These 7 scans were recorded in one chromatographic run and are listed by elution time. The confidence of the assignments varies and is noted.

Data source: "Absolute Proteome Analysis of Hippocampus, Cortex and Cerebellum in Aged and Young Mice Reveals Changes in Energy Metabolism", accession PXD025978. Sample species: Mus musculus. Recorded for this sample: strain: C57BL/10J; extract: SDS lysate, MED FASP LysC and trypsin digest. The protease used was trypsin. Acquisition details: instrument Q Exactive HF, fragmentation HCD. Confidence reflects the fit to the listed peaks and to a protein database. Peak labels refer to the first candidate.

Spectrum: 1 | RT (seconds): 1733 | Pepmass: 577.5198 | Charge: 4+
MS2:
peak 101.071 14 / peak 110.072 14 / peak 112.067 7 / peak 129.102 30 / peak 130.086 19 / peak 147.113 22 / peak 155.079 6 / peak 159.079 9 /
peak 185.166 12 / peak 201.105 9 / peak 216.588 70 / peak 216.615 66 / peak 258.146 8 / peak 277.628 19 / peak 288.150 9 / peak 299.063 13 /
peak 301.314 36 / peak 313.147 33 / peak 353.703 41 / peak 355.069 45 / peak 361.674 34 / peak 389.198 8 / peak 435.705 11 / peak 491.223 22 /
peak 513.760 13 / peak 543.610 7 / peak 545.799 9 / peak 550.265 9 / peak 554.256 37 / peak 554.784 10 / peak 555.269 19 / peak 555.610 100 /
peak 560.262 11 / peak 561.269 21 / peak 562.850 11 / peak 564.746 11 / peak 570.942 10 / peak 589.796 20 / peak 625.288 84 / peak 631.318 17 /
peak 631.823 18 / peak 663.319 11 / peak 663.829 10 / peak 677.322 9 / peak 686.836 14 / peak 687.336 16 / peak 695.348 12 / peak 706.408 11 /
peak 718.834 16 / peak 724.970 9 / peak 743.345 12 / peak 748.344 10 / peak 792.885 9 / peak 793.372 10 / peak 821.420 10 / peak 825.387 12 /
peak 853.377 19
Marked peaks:
- y1 +K, 147.113
- y6, 706.408
- y6++, 353.703
- y7 +D, 821.420
- y11++, 589.796
- y12++ +M(+15.99), 663.319
- y15+++ +PMQ, 561.269
- b2 +MR, 288.150
- b4 +HE, 554.256
- b4++, 277.628
- b5 +A, 625.288
- b5++, 313.147
- b6++ +P, 361.674
- b7 +M, 853.377
- b8++ +Q, 491.223
- b9++ +M(+15.99), 564.746
- y1-H2O, 129.102
- y1-NH3, 130.086
- y2-NH3, 258.146
- y12-CH4SO++, 631.318
- y13-NH3++, 718.834
- a7, 825.387
- immonium Q, 101.071
- immonium H, 110.072
- y12-CH4SO++ iso1, 631.823
Suggested sequence: MRHEAPMQM(+15.99)ASAQDARFGQK isolated at M+1
Certainty: 99%

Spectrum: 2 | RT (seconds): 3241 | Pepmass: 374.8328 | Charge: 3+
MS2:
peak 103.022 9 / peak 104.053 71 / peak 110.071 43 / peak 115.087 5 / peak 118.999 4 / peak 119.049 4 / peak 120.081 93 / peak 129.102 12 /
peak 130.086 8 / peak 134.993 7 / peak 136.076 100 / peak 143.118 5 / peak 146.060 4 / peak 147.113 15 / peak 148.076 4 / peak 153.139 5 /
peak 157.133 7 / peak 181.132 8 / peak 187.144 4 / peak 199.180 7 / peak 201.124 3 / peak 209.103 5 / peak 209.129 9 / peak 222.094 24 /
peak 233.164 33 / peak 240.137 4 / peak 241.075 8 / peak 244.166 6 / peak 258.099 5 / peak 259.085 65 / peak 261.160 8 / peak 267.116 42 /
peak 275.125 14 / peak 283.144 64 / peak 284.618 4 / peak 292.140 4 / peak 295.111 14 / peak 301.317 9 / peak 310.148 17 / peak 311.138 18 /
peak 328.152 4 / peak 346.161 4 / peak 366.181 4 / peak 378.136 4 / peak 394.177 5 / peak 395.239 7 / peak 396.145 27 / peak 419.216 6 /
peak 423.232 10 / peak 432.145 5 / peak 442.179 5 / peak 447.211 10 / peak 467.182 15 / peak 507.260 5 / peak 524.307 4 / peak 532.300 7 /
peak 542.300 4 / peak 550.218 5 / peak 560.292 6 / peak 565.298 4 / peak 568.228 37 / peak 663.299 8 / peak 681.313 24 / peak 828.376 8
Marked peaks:
- y2 +HC, 259.085
- y3 +H, 396.145
- y4 +A, 467.182
- y5 +T, 568.228
- y5++, 284.618
- y6 +L, 681.313
- y7 +F, 828.376
- b2 +MY, 295.111
- b3 +F, 442.179
- y2-H2O, 241.075
- y3-H2O, 378.136
- y5-H2O, 550.218
- y6-H2O, 663.299
- a2, 267.116
- int AH, 209.103
- int FL-CO, 233.164
- int FL, 261.160
- int HH, 275.125
- int YF-CO, 283.144
- int TAH-H2O, 292.140
- int TAH, 310.148
- int YF, 311.138
- int AHH, 346.161
- int LTAH, 423.232
- int TAHH, 447.211
- immonium M, 104.053
- immonium H, 110.071
- immonium F, 120.081
- immonium Y, 136.076
Suggested sequence: MYFLTAHHC
Certainty: 99%

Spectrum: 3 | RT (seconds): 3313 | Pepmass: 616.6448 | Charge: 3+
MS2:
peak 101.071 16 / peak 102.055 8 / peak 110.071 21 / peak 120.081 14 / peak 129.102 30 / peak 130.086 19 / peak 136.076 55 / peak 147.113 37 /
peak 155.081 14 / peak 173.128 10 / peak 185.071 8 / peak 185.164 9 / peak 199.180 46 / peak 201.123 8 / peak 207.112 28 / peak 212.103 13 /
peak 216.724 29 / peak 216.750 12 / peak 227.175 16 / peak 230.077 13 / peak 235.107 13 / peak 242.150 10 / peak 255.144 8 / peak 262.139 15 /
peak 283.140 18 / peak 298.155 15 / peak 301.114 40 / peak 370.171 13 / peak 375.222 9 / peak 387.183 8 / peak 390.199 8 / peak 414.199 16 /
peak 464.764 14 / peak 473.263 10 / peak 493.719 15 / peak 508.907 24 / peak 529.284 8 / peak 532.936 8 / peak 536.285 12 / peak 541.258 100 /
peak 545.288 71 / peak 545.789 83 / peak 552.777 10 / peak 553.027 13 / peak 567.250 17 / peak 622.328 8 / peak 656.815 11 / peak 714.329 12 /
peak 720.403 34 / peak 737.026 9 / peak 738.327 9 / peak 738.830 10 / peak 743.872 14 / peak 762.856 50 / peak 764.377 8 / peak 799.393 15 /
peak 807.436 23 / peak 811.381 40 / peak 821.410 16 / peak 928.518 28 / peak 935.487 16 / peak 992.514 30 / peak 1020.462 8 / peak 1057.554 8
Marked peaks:
- y1 +K, 147.113
- y2 +D, 262.139
- y3 +Q, 390.199
- y7, 821.410
- y12++, 656.815
- y13++ +D, 714.329
- y14++ +P, 762.856
- y14+++, 508.907
- y15++ +P, 811.381
- y15+++, 541.258
- b2 +LL, 227.175
- y1-H2O, 129.102
- y1-NH3, 130.086
- a2, 199.180
- immonium Q, 101.071
- immonium E, 102.055
- immonium H, 110.071
- immonium F, 120.081
Suggested sequence: LLPPDAEGPHGQFVQDK
Certainty: 99%

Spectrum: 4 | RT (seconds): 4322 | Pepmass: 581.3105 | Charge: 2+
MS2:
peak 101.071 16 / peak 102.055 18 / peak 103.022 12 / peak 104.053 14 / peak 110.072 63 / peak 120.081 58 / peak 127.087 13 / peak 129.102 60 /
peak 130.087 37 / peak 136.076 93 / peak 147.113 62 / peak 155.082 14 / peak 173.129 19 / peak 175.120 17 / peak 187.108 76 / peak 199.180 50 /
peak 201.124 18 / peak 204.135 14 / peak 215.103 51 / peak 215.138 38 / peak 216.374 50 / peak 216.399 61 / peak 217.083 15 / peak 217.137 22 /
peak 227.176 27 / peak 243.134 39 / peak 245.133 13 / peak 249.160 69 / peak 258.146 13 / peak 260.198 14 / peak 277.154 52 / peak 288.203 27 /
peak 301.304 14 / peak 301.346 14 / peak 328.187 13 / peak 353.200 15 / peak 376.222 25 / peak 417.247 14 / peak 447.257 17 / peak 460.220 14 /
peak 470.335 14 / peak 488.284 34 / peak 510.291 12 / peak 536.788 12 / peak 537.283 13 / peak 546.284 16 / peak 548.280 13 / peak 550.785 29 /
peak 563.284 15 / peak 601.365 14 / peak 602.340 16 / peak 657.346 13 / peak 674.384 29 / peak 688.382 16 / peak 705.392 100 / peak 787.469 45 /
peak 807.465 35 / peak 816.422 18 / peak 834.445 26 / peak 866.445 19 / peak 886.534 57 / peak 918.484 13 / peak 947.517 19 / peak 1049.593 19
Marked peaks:
- y1 +K, 147.113
- y6, 705.392
- y6++, 353.200
- y7 +E, 834.445
- y8 +I, 947.517
- b2 +DV, 215.103
- b3 +I, 328.187
- y1-H2O, 129.102
- y1-NH3, 130.087
- y3-NH3, 376.222
- y7-H2O, 816.422
- a2, 187.108
- int PSQF, 460.220
- immonium Q, 101.071
- immonium E, 102.055
- immonium F, 120.081
Suggested sequence: DVIEPSQFVK
Certainty: 70%

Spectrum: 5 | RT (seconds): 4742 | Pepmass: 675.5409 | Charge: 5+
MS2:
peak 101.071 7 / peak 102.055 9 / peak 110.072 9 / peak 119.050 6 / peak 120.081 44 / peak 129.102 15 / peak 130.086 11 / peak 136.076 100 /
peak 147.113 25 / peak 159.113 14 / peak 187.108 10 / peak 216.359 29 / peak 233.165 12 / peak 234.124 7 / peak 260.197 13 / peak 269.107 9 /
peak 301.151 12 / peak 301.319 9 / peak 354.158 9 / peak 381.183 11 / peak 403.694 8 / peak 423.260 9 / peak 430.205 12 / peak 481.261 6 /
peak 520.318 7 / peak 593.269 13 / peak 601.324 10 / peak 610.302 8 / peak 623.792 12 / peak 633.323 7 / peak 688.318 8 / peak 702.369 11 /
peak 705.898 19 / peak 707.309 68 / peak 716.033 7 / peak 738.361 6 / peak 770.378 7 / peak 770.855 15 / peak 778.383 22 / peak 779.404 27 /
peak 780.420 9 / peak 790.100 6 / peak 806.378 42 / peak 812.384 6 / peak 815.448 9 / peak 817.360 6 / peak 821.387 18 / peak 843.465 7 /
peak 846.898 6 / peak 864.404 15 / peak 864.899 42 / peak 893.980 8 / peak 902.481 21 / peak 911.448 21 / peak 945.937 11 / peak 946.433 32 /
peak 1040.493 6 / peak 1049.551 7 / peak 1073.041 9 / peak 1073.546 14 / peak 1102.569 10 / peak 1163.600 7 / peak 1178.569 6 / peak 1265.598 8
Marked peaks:
- y1 +K, 147.113
- y2 +I, 260.197
- y3 +Y, 423.260
- y4 +P, 520.318
- y12++, 705.898
- y14++ +FQ, 843.465
- y15++ +T, 893.980
- y18++ +DDQ, 1073.041
- b2 +MH, 269.107
- b4 +IV, 481.261
- b5 +E, 610.302
- b6 +Q, 738.361
- y1-H2O, 129.102
- y1-NH3, 130.086
- immonium Q, 101.071
- immonium E, 102.055
- immonium H, 110.072
- immonium F, 120.081
- immonium Y, 136.076
- y18++ iso1, 1073.546
Suggested sequence: MHIVEQTEFIDDQTFQPHRSTALQPYIK isolated at M+1
Certainty: 90%

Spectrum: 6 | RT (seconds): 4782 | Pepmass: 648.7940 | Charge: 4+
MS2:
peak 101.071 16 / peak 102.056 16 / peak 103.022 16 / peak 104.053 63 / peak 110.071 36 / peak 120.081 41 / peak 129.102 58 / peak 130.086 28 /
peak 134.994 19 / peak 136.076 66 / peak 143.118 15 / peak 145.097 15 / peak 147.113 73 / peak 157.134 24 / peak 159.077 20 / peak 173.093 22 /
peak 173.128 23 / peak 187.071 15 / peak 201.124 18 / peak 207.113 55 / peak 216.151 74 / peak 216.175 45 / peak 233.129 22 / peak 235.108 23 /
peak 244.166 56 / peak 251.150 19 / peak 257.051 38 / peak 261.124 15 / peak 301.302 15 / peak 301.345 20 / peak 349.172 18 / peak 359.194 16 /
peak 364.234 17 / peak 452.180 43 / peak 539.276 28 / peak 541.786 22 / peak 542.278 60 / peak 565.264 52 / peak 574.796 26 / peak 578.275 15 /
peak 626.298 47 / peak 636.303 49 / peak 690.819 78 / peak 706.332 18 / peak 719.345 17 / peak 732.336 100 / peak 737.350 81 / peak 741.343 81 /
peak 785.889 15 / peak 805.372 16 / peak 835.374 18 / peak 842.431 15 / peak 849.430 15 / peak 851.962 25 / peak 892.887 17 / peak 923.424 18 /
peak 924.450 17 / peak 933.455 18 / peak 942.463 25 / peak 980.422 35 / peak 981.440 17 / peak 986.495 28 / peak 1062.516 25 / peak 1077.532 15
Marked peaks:
- y1 +K, 147.113
- y3 +SD, 349.172
- y4 +C, 452.180
- y5 +I, 565.264
- y6 +A, 636.303
- y7 +T, 737.350
- b7, 849.430
- b9 +LD, 1077.532
- b9++, 539.276
- b10++ +A, 574.796
- b11++ +C, 626.298
- b12++ +E, 690.819
- b13++ +T, 741.343
- b15++ +MG, 835.374
- b16++ +N(+0.98), 892.887
- y1-H2O, 129.102
- y1-NH3, 130.086
- y7-H2O, 719.345
- b13-H2O++, 732.336
- int AT-CO, 145.097
- int DA-CO, 159.077
- int AT, 173.093
- int DA, 187.071
- int HL, 251.150
- immonium E, 102.056
- immonium M, 104.053
- immonium H, 110.071
Suggested sequence: DNNLVRHLDACETMGN(+0.98)ATAICSDK
Certainty: 90%

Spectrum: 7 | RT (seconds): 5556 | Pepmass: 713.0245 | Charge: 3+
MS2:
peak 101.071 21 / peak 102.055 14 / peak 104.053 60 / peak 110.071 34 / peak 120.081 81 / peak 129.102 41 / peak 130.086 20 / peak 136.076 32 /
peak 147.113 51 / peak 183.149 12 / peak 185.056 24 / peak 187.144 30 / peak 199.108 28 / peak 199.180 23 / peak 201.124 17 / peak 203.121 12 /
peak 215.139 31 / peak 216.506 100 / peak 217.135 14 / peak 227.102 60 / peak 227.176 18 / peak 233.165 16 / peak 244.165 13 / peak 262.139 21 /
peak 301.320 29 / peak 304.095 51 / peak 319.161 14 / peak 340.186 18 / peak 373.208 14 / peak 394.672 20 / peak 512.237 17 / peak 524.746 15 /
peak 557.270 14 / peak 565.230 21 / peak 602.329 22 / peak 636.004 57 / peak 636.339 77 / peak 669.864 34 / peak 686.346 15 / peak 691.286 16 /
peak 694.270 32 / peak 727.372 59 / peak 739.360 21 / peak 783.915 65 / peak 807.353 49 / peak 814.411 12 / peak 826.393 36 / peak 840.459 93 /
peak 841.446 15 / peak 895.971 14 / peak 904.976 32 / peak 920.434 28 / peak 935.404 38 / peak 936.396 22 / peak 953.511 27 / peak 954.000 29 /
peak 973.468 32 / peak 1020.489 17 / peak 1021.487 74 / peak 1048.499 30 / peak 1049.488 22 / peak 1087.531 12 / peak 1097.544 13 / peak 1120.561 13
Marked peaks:
- y1 +K, 147.113
- y2 +D, 262.139
- y3 +G, 319.161
- y5 +TH, 557.270
- y12++, 669.864
- y13++ +D, 727.372
- y14++ +I, 783.915
- y15++ +L, 840.459
- y16++ +E, 904.976
- y17++ +P, 953.511
- y17+++, 636.004
- y1-H2O, 129.102
- y1-NH3, 130.086
- y16-H2O++, 895.971
- int PEL, 340.186
- immonium E, 102.055
- immonium H, 110.071
- y17+++ iso1, 636.339
Suggested sequence: DDPELIDVLVRNAETHGDK isolated at M+1
Certainty: 99%